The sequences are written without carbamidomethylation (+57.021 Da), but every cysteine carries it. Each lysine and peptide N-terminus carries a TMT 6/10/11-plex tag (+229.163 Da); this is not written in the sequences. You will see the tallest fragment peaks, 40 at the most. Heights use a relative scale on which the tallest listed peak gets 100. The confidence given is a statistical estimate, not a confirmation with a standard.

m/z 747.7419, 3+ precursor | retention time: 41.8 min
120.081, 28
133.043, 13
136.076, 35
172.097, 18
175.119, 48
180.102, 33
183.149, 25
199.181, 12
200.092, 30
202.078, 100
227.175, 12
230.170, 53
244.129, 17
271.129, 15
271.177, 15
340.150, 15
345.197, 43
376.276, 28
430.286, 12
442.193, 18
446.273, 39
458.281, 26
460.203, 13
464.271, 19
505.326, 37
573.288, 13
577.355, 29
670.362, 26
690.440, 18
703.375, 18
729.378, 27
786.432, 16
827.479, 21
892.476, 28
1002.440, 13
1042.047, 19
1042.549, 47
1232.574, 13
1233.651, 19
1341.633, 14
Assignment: DLPDNFWDEFKK
Est. probability: 90%
Modified residues: only the fixed ones; Calculated mass: 2240.2086 Da; Precursor error: -2.1 ppm; Matched intensity: 30%; Bond coverage: 5 of 11; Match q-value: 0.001; Neutral mass: 2240.204 Da; Residues whose order the peaks leave open: P3-D4, N5-D8, E9-K11
Ion assignments: {"whole tag": 230.17, "b1": 345.20, "y4++": 505.33, "y10++": 892.48, "y1": 376.28, "Imm-F": 120.08, "b2": 458.28, "b4": 670.36, "y8++": 786.43, "b8": 1232.57, "a2": 430.29}

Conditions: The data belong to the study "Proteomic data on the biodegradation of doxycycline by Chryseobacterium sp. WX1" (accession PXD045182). The specimen is from Chryseobacterium sp. P567. The sample: strain: WX1; material: cells; time: 24 h; medium: doxycycline degradation medium. The protease used was trypsin. Spectra from Orbitrap Exploris 480, fragmentation method HCD.